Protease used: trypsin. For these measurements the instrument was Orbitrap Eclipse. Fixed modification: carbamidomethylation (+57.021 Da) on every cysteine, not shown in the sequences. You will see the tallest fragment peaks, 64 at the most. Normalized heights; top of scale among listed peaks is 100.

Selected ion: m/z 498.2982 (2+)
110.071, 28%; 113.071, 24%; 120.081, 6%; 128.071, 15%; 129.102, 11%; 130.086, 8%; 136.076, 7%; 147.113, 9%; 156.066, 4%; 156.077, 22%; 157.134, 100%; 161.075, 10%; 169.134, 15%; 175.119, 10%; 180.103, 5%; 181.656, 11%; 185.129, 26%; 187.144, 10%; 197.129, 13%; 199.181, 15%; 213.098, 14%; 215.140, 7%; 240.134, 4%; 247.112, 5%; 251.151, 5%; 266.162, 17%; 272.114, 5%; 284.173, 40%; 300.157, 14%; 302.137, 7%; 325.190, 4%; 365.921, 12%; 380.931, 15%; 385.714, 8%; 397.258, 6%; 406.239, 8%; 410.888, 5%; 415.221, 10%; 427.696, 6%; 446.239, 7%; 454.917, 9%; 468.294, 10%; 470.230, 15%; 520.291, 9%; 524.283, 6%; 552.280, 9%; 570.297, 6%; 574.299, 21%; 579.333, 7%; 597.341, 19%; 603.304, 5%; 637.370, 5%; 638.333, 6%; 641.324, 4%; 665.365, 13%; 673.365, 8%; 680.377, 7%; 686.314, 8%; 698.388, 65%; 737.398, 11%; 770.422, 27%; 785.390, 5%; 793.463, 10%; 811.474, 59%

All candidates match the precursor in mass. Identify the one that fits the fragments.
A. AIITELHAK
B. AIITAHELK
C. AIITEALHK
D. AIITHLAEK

C

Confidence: 99%
Annotated peaks: 110.071 H immonium, 129.102 y(1)-H2O+, 130.086 y(1)-NH3+, 147.113 y(1)+, 157.134 a(2)+, 185.129 b(2)+, 187.144 int IT-CO, 197.129 int IT-H2O, 215.140 int IT, 251.151 int LH, 266.162 y(2)-H2O+, 284.173 y(2)+, 302.137 int TEA, 397.258 y(3)+, 406.239 y(7)++, 415.221 int ITEA, 468.294 y(4)+, 579.333 y(5)-H2O+, 597.341 y(5)+, 680.377 y(6)-H2O+, 698.388 y(6)+, 793.463 y(7)-H2O+, 811.474 y(7)+